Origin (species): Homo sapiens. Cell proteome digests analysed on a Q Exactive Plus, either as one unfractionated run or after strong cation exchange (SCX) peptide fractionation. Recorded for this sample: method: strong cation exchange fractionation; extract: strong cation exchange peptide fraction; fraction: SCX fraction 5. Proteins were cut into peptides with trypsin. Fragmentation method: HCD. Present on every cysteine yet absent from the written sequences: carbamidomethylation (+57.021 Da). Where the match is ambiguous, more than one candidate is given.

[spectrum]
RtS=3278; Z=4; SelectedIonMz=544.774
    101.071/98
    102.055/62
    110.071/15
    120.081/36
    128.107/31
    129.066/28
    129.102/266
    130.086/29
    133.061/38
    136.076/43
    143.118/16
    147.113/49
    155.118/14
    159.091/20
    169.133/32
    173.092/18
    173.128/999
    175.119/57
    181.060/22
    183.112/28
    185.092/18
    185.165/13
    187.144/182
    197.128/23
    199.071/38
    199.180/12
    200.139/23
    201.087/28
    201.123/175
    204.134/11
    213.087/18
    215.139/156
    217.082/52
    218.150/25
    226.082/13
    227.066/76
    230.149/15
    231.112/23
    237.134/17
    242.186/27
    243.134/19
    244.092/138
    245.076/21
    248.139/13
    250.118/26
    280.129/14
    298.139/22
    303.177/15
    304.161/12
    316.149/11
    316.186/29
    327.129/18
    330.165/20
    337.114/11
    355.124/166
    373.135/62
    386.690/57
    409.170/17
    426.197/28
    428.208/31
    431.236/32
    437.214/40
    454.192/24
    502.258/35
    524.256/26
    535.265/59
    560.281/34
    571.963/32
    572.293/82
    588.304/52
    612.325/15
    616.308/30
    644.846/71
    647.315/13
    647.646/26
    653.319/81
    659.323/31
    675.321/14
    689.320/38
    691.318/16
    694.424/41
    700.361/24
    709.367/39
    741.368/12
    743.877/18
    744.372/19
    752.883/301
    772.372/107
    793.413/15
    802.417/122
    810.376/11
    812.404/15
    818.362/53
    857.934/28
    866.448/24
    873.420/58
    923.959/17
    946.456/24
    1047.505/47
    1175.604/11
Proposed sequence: SLEDQVSELKTKEEEQQR
ID confidence: 0.99
Other possibilities: none found
PTMs: none | Chemical formula: C89H150N26O37 | Share of listed intensity explained: 64% | Cleavages seen: 16 of 17 | Protein's organism: Homo sapiens | Order taken from the database: S1-L2
Peaks accounted for: 175.119 [y1 +R]; 303.177 [y2 +Q]; 431.236 [y3 +Q]; 560.281 [y4 +E]; 689.320 [y5 +E]; 818.362 [y6 +E]; 946.456 [y7 +K]; 1047.505 [y8 +T]; 524.256 [y8++]; 1175.604 [y9 +K]; 588.304 [y9++]; 644.846 [y10++ +L]; 709.367 [y11++ +E]; 752.883 [y12++ +S]; 502.258 [y12+++]; 802.417 [y13++ +V]; 866.448 [y14++ +Q]; 923.959 [y15++ +D]; 616.308 [y15+++]; 659.323 [y16+++ +E]; 201.123 [b2 +SL]; 330.165 [b3 +E]; 873.420 [b15++]; 700.361 [y11-H2O++]; 743.877 [y12-H2O++]; 793.413 [y13-H2O++]; 857.934 [y14-NH3++]; 183.112 [b2-H2O]; 173.128 [a2]; 199.071 [internal SE-H2O]; 215.139 [internal LE-CO]; 217.082 [internal SE]; 227.066 [internal ED-H2O]; 230.149 [internal KT]; 242.186 [internal LK]; 243.134 [internal LE]; 244.092 [internal DQ]; 245.076 [internal ED]; 298.139 [internal VSE-H2O]; 316.149 [internal VSE]; 355.124 [internal EDQ-H2O]; 373.135 [internal EDQ]; 101.071 [imm. Q]; 102.055 [imm. E]; 744.372 [y12-H2O++ iso1]